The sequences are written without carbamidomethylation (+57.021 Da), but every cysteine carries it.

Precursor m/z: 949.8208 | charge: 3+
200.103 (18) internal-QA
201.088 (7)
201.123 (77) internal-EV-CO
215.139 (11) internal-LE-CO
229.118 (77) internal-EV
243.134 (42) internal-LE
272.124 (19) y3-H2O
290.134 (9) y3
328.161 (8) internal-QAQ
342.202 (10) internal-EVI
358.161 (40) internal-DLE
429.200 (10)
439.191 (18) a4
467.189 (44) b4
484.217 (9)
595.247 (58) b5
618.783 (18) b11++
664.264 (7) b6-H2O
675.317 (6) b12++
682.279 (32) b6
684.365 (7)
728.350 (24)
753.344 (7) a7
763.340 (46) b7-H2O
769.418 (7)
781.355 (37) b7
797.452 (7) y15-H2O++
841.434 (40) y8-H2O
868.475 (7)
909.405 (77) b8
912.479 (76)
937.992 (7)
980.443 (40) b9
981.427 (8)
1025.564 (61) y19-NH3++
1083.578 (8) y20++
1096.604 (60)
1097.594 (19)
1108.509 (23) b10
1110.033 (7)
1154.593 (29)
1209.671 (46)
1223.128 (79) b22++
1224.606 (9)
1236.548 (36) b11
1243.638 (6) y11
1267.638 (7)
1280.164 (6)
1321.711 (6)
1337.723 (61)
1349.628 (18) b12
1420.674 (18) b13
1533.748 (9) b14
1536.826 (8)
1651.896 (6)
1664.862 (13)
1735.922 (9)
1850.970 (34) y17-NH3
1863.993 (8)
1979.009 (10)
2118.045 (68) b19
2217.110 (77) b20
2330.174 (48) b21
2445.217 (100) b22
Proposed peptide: DDVHQSVQAQQLALALRDEVIDLEAA (very high, 99%)
Mods: none
Precursor mass error: -0.2 ppm
Intensity explained: 74%
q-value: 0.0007
Protein match: 5-methyltetrahydropteroyltriglutamate--homocysteine S-methyltransferase (BJF96_g7492, A0A2J8FR33)
Taxon: Verticillium dahliae
Precursor neutral mass: 2846.441 Da
Termini: one end was not made by the enzyme

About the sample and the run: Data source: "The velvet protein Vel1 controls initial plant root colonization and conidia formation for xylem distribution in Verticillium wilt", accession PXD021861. The sample was sourced from Verticillium dahliae JR2. The sample: strain: JR2; material: mycelium; medium: potato dextrose medium; time: 72 h growth; extract: GFP-Trap affinity pull-down. The protein sample was treated with trypsin for digestion. Mass spectrometer: Q Exactive HF. Multiply charged fragments may be listed at their singly charged m/z, since the data were charge-deconvoluted.